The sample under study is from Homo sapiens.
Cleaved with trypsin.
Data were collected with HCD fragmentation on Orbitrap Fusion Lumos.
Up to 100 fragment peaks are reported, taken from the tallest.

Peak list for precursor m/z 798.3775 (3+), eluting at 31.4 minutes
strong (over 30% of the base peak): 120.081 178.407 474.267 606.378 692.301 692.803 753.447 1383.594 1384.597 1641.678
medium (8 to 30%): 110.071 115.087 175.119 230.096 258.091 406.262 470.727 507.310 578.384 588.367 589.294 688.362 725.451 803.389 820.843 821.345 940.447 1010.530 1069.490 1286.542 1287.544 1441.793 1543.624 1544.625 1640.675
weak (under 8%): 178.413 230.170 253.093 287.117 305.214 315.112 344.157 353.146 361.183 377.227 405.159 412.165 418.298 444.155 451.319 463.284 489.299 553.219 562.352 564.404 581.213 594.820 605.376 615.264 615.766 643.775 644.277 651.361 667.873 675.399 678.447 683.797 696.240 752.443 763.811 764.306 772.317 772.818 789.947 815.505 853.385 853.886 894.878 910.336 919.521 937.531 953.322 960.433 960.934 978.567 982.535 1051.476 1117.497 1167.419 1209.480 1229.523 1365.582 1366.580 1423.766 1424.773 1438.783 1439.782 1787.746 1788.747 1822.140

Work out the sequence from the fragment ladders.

The neutral mass of the precursor (m/z 798.3775, 3+) is 2392.111 Da.

y ions read from the C-terminal end; the starting point is water plus a proton (19.018):
y1 175.119: +156.101 = R
y(n) 361.183: +186.064 = possibly W, or A + D, or E + G (order not shown)
y(n) 474.267: +113.084 = L/I
y(n) 589.294: +115.027 = D
y(n) 688.362: +99.068 = V
y(n) 803.389: +115.027 = D
y(n) 940.447: +137.058 = H
y(n) 1069.490: +129.043 = E
y(n) 1229.523: +160.033 = C(+57.02)
y(n) 1286.542: +57.019 = G
y(n) 1383.594: +97.052 = P
y(n) 1543.624: +160.030 = C(+57.02)
y(n) 1640.675: +97.051 = P
y(n) 1787.746: +147.071 = F
Mass difference, last y ion to MH+: 605.37 = a stretch of undetermined residues

b series, N-terminal residue first, counted from a proton (1.007):
b1 406.262: +405.255 = T with the terminal +304.21
b2 507.310: +101.048 = T
b3 606.378: +99.068 = V
b4 753.447: +147.069 = F
b6 1010.530: +257.083 = possibly C(+57.02) + P, or E + Q (order not shown)

These steps get as far as (tmtpro)-TTVFPC(cam)PGC(cam)EHDVDL[186.064 Da]R, leaving the gaps open. Mass does not tell L from I, so L stands for either.

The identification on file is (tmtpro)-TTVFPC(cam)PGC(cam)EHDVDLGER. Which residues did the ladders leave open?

The gap of 186.064 is GE, calculated 186.064.
Whole peptide: calculated 2392.111 Da, measured 2392.111.

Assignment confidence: high, 99%
Fragment assignments: 175.119 -> y1 | 361.183 -> y3 | 474.267 -> y4 | 589.294 -> y5 | 688.362 -> y6 | 803.389 -> y7 | 940.447 -> y8 | 470.727 -> y8++ | 1069.490 -> y9 | 1229.523 -> y10 | 615.264 -> y10++ | 1286.542 -> y11 | 643.775 -> y11++ | 1383.594 -> y12 | 692.301 -> y12++ | 1543.624 -> y13 | 772.317 -> y13++ | 1640.675 -> y14 | 820.843 -> y14++ | 1787.746 -> y15 | 406.262 -> b1 | 507.310 -> b2 | 606.378 -> b3 | 753.447 -> b4 | 1010.530 -> b6 | 853.385 -> b12++ | 960.433 -> b14++ | 344.157 -> y3-NH3 | 1051.476 -> y9-H2O | 1365.582 -> y12-H2O | 1366.580 -> y12-NH3 | 763.811 -> y13-NH3++ | 489.299 -> b2-H2O | 588.367 -> b3-H2O | 578.384 -> a3 | 725.451 -> a4 | 982.535 -> a6 | 230.096 -> PC(cam)-CO internal | 253.093 -> HD internal | 258.091 -> PC(cam) internal | 315.112 -> C(cam)PG internal | 405.159 -> FPC(cam) internal | 412.165 -> PC(cam)PG internal | 444.155 -> PGC(cam)E internal | 581.213 -> PGC(cam)EH internal | 696.240 -> PGC(cam)EHD internal | 110.071 -> Imm-H | 120.081 -> Imm-F | 305.214 -> cleaved tag | 615.766 -> y10++ isotope | 644.277 -> y11++ isotope | 692.803 -> y12++ isotope | 764.306 -> y13-NH3++ isotope | 772.818 -> y13++ isotope | 821.345 -> y14++ isotope | 853.886 -> b12++ isotope | 960.934 -> b14++ isotope | 1287.544 -> y11 isotope | 1384.597 -> y12 isotope | 1544.625 -> y13 isotope | 1641.678 -> y14 isotope | 1788.747 -> y15 isotope